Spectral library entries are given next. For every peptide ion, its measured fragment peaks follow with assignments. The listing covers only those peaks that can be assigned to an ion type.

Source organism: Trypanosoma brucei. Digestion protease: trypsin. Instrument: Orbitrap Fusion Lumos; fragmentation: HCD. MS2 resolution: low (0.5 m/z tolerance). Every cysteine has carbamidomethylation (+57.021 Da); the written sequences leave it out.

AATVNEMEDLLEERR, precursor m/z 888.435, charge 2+
<175.2, 100> [y1];<226.1, 54> [b3-H2O];<244.1, 88> [b3]
<325.2, 40> [b4-H2O];<331.2, 56> [y2];<343.2, 27> [b4]
<440.2, 25> [b5-NH3];<460.4, 38> [y3];<660.4, 32> [y10++]
<699.3, 26> [b7-H2O];<717.4, 57> [b7];<767.0, 39> [y12++]
<798.5, 28> [y6-NH3];<815.5, 86> [y6];<816.5, 48> [y6 M+1]
<817.6, 60> [y13++]
Match confidence: 99%

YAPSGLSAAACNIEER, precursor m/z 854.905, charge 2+
<157.1, 12> [y1-H2O];<175.1, 20> [y1];<207.2, 20> [a2]
<235.1, 9> [b2];<304.2, 16> [y2 or a3];<433.3, 15> [y3]
<659.4, 9> [b7-NH3];<660.4, 10> [y5];<738.2, 40> [y14++]
<820.5, 23> [y6];<821.4, 11> [y6 M+1];<891.5, 41> [y7]
<892.5, 19> [y7 M+1];<962.5, 59> [y8];<963.5, 28> [y8 M+1]
<1033.5, 47> [y9];<1034.6, 27> [y9 M+1];<1120.6, 100> [y10]
<1121.6, 59> [y10 M+1];<1233.7, 17> [y11];<1234.7, 11> [y11 M+1]
<1290.7, 31> [y12];<1291.7, 25> [y12 M+1];<1377.8, 30> [y13]
<1378.7, 21> [y13 M+1];<1474.8, 18> [y14];<1475.8, 15> [y14 M+1]
Match confidence: 99%

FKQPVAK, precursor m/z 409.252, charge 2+
<129.2, 100> [y1-H2O];<147.1, 17> [y1];<200.1, 6> [y2-H2O]
<218.2, 21> [y2];<258.2, 12> [b2-H2O];<276.2, 12> [b2]
<317.2, 4> [y3];<404.3, 9> [b3];<414.3, 21> [y4]
<415.2, 6> [y4 M+1];<525.4, 17> [y5-NH3];<526.3, 4> [y5-NH3 M+1]
Match confidence: 99%

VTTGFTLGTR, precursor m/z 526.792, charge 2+
<120.2, 27> [immonium F];<157.2, 8> [y1-H2O];<158.1, 9> [y1-NH3]
<173.2, 50> [a2];<175.1, 26> [y1];<183.2, 24> [b2-H2O]
<201.2, 27> [b2];<284.2, 10> [b3-H2O];<316.2, 10> [y3-NH3]
<333.2, 24> [y3];<341.2, 12> [b4-H2O];<446.3, 32> [y4]
<447.3, 7> [y4 M+1];<547.4, 50> [y5];<548.4, 14> [y5 M+1]
<694.5, 29> [y6];<695.5, 11> [y6 M+1];<751.5, 64> [y7]
<752.5, 25> [y7 M+1];<834.5, 6> [y8-H2O];<852.5, 100> [y8]
<853.5, 46> [y8 M+1];<953.6, 31> [y9];<954.6, 15> [y9 M+1]
Match confidence: 99%

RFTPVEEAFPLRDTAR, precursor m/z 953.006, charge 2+
<175.1, 11> [y1];<246.2, 7> [y2];<347.2, 13> [y3]
<445.2, 5> [y4-NH3];<462.3, 5> [y4];<652.9, 6> [y11++]
<730.4, 6> [b6];<875.2, 63> [y15++];<944.4, 100> [prec-H2O++]
<1304.6, 6> [y11];<1403.8, 6> [y12];<1558.8, 5> [b13]
Match confidence: 99%